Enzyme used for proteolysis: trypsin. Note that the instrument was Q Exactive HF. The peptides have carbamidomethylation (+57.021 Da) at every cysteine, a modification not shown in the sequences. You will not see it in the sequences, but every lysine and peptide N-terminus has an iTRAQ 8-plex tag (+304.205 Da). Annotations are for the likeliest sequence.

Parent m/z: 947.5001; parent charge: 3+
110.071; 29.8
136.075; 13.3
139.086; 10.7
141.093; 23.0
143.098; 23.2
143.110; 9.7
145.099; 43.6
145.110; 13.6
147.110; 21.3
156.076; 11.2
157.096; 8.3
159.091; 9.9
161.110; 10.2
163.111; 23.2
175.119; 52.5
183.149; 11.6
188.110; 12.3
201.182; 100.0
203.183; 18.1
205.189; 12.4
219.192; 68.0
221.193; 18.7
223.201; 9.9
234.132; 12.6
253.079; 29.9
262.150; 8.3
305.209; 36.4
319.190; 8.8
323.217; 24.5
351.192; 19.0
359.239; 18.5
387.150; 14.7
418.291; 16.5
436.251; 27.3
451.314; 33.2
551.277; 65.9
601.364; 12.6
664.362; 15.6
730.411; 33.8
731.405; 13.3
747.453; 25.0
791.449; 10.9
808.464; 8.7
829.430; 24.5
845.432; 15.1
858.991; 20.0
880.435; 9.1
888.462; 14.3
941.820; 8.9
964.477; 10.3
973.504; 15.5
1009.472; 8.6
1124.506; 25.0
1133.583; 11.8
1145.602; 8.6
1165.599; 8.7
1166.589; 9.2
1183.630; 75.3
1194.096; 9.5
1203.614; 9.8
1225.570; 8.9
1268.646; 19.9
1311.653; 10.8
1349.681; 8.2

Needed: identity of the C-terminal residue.
R (arginine).

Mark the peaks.
175.119: y1
359.239: y3
601.364: y5
730.411: y6
845.432: y7
973.504: y8
1183.630: y10
808.464: y11 2+
858.991: y12 2+
1145.602: y17 2+
436.251: b1
551.277: b2
664.362: b3
880.435: b5
1009.472: b6
1124.506: b7
1225.570: b8
829.430: b9 2+
1166.589: y10-NH3
1194.096: y18-H2O 2+
1268.646: b17-NH3 2+
941.820: parent-NH3 3+

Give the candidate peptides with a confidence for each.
{"MDISEEDTKPIQDELEAIR": "high"}

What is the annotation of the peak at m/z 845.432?
The identity of the m/z 845.432 peak is y7: the last 7 residues (DELEAIR), charge 1+.

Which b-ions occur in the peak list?
b1, b2, b3, b5, b6, b7, b8 and b9.

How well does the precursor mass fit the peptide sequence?
Using the theoretical m/z of 947.4984, one obtains an error of +1.8 ppm.